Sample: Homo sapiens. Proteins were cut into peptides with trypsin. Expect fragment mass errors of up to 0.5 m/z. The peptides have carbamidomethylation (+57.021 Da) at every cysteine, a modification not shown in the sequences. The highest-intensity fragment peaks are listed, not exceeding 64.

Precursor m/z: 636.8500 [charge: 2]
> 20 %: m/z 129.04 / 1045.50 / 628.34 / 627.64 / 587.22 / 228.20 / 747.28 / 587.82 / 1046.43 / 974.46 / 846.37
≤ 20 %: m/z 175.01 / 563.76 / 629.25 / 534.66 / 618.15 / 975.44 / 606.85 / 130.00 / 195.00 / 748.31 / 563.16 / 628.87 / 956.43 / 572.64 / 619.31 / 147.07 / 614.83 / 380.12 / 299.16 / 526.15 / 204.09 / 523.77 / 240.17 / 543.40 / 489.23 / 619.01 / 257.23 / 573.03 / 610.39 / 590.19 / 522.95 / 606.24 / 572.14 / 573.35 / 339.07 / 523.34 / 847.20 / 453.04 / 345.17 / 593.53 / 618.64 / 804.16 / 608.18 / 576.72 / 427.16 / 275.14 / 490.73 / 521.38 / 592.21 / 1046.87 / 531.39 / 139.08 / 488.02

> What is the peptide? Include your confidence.
VKAQVEEEGKR
Probability: 99%

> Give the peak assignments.
175.01 → y1
489.23 → y4
618.15 → y5
747.28 → y6
846.37 → y7
974.46 → y8
1045.50 → y9
523.34 → y9^2
587.22 → y10^2
228.20 → b2
299.16 → b3
427.16 → b4
526.15 → b5
956.43 → y8-H2O
628.34 → prec-H2O^2
748.31 → y6 M+1
847.20 → y7 M+1
975.44 → y8 M+1
1046.43 → y9 M+1

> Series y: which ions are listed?
y1, y4, y5, y6, y7, y8, y9 and y10.

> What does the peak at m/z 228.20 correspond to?
That peak, m/z 228.20, is b2: the first 2 residues (VK), charge 1+.

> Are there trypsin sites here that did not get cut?
Missed after K2 and K10; count 2.